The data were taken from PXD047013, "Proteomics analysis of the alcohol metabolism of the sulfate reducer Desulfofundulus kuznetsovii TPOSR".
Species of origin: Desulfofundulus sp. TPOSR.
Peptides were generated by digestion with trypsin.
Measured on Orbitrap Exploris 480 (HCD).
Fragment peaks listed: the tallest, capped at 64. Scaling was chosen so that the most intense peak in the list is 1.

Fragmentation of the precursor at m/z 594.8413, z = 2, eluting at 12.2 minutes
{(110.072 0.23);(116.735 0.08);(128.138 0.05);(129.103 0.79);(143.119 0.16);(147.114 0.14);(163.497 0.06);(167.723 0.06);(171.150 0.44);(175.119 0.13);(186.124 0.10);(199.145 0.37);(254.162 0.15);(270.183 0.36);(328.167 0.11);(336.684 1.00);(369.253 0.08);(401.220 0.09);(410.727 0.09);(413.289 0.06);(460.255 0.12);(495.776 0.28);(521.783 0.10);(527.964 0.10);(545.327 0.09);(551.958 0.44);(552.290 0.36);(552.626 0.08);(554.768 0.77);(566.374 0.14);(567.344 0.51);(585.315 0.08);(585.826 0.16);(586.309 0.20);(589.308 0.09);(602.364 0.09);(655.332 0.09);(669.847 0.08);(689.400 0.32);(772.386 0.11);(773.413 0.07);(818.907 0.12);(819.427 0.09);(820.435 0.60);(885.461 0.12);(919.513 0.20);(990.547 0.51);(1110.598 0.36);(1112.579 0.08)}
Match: VVAVMSGKGGVGK (good)
Mods: none; Calculated mass: 1187.6696 Da; Precursor error: -1.3 ppm; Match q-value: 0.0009; Protein match: Iron-sulfur cluster carrier protein (SAMN02745219_02247, A0A1M6I8I4); Residues: 41-53; Observed mass: 1187.668 Da; Order taken from the database: G7-G12
Peak assignments:
336.684 → y(8)-NH3++
129.103 → y(1)-H2O+
820.435 → y(9)+
990.547 → y(11)+
171.150 → a(2)+
199.145 → b(2)+
270.183 → b(3)+
689.400 → y(8)+
495.776 → y(11)++
919.513 → y(10)+
147.114 → y(1)+
460.255 → y(10)++
186.124 → y(2)-H2O+
410.727 → y(9)++
602.364 → y(7)+
369.253 → b(4)+